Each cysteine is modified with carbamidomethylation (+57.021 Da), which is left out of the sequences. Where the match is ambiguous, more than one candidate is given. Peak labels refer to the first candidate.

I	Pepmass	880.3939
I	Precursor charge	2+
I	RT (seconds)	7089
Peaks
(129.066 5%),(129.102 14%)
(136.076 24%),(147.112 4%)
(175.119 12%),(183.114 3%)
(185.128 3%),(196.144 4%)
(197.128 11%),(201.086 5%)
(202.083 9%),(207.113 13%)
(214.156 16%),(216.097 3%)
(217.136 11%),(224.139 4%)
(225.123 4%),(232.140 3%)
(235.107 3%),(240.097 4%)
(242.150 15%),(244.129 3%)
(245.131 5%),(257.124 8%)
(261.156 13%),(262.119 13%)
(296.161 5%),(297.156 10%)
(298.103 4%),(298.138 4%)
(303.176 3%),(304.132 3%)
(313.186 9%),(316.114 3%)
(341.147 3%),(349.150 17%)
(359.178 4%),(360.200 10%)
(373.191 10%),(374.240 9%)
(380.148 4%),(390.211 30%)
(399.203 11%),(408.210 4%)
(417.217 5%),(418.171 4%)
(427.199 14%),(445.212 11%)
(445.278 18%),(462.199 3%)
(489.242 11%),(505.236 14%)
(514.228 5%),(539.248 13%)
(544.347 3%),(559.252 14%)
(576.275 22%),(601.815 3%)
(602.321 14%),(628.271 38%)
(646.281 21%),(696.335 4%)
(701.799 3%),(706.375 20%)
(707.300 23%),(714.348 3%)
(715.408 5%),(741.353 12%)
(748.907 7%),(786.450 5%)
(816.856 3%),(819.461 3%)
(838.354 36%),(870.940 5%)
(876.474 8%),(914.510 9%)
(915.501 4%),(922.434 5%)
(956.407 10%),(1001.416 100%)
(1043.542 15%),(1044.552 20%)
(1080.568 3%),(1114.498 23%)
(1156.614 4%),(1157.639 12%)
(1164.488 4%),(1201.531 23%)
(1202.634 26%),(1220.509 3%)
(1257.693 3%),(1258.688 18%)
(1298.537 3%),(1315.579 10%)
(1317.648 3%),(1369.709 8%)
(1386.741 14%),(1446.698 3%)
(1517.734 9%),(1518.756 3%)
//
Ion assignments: 175.119 is y1, 303.176 is y3, 390.211 is y4, 505.236 is y5, 576.275 is y6, 838.354 is y8, 1001.416 is y9, 1114.498 is y10, 1201.531 is y11, 1315.579 is y12, 298.138 is b3, 445.212 is b4, 559.252 is b5, 646.281 is b6, 922.434 is b8, 1298.537 is y12-NH3, 427.199 is b4-H2O, 628.271 is b6-H2O, 741.353 is b7-H2O, 183.114 is a2, 129.066 is GA internal, 202.083 is NS internal, 207.113 is SF-CO internal, 216.097 is SGA internal, 235.107 is SF internal, 262.119 is FN internal, 349.150 is SFN internal, 136.076 is Imm-Y
Likeliest peptide: [Gln->pyro-Glu]-QVSFNSIYMMADSGAR, almost certain, 99%
Mods: cyclisation to pyroglutamate on the N-terminus
Elemental formula: C75H114N20O25S2
Precursor error: +1.5 ppm
Intensity explained: 46%
Bonds covered: 11 of 15
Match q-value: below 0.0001
Protein: DNA-directed RNA polymerase subunit beta' (rpoC, P0A8T8)
Taxon: Escherichia coli
Residues the ladder does not order: Q1-S3, G14-A15
Probable co-eluting peptide: QLAEDPFNNWVALNK, 2+, precursor 879.94. Ions: 147.112 is y1, 242.150 is b2, 261.156 is y2, 313.186 is b3, 374.240 is y3, 445.278 is y4, 544.347 is y5, 1202.634 is y10, 1317.648 is y11, 1446.698 is y12, 1517.734 is y13

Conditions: Organisms in this study: Escherichia coli and Bacillus subtilis subsp. subtilis 6051-HGW. Sample details: strain: K12; material: cells; medium: M9 minimal medium with glucose; treatment: glucose-2-13C labeling; dose: 0% 13C2 glucose (natural abundance). Protease for the digest: trypsin. MS instrument: Q Exactive Plus | fragmentation: HCD.